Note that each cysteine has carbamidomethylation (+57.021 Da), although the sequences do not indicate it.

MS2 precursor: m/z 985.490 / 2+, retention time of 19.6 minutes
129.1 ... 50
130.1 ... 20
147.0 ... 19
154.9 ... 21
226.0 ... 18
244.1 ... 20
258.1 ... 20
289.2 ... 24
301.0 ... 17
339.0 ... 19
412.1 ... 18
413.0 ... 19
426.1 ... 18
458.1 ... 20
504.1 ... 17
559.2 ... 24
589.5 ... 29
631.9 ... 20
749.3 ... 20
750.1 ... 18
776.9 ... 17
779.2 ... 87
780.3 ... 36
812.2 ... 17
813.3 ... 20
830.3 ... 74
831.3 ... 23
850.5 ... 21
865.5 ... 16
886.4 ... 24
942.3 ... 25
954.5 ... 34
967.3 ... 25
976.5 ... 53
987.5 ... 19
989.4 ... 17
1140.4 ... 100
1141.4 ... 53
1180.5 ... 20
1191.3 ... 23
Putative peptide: KLDTTTGLPTYPNYEEK
Probability correct: 90%
Other possibilities: none close
Formula: C88H136N20O31
Calculated mass: 1968.9680 Da
Explained intensity: 59%
Bonds covered: 6 of 16
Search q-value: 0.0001
Neutral mass: 1968.965 Da
Marked peaks: 1140.4 y9+, 779.2 y6+, 830.3 b8+, 1141.4 y9+ M+1, 976.5 precursor-H2O++, 129.1 y1-H2O+, 780.3 y6+ M+1, 942.3 y7+, 559.2 b5+, 831.3 b8+ M+1, 1191.3 b11+, 813.3 b8-NH3+, 258.1 y2-H2O+, 458.1 b4+, 339.0 b3-H2O+, 147.0 y1+, 812.2 b8-H2O+

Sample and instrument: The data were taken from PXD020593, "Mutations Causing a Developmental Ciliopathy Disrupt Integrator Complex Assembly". The study covers Drosophila melanogaster and Homo sapiens. The peptides come from proteins digested with trypsin. MS/MS acquired on Orbitrap Fusion. The fragment scans are low resolution (about ±0.5 m/z).